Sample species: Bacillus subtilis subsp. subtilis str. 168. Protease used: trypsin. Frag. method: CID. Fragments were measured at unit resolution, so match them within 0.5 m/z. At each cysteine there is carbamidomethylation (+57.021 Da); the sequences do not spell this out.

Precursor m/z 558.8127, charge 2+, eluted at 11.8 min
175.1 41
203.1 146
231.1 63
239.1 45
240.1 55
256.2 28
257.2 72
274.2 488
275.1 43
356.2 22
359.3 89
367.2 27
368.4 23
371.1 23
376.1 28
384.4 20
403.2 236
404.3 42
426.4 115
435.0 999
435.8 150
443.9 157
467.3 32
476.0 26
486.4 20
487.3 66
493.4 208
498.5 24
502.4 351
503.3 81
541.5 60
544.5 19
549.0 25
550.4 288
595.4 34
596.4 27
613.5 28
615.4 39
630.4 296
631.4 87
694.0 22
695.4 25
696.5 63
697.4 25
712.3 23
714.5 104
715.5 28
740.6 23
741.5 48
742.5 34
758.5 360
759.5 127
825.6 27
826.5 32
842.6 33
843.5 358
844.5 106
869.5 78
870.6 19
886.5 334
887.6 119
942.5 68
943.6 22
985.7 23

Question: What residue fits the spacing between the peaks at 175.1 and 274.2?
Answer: gap=99.1; residue=valine (V); residue mass=99.1

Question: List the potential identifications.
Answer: MVQQKVEVR
Est. probability: 0.99

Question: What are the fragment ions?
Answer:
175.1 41 y1
203.1 146 a2
231.1 63 b2
239.1 45 none
240.1 55 none
256.2 28 y2-H2O
257.2 72 y2-NH3
274.2 488 y2
275.1 43 none
356.2 22 none
359.3 89 b3
367.2 27 none
368.4 23 none
371.1 23 none
376.1 28 none
384.4 20 none
403.2 236 y3
404.3 42 y3 isotope
426.4 115 none
435.0 999 y7-H2O 2+
435.8 150 none
443.9 157 y7 2+
467.3 32 none
476.0 26 none
486.4 20 none
487.3 66 b4
493.4 208 y8 2+
498.5 24 none
502.4 351 y4
503.3 81 y4 isotope
541.5 60 none
544.5 19 none
549.0 25 none
550.4 288 none
595.4 34 none
596.4 27 none
613.5 28 none
615.4 39 b5
630.4 296 y5
631.4 87 y5 isotope
694.0 22 none
695.4 25 none
696.5 63 b6-H2O
697.4 25 none
712.3 23 none
714.5 104 b6
715.5 28 b6 isotope
740.6 23 none
741.5 48 y6-NH3
742.5 34 none
758.5 360 y6
759.5 127 y6 isotope
825.6 27 none
826.5 32 b7-NH3
842.6 33 none
843.5 358 b7
844.5 106 b7 isotope
869.5 78 y7-NH3
870.6 19 y7-NH3 isotope
886.5 334 y7
887.6 119 y7 isotope
942.5 68 b8
943.6 22 b8 isotope
985.7 23 y8

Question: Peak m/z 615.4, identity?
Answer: The peak at m/z 615.4 is b5: the first 5 residues (MVQQK), charge 1+.

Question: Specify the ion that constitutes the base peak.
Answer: The annotation at m/z 435.0 is y7-H2O 2+, which stands for the last 7 residues (QQKVEVR), charge 2+ after loss of water.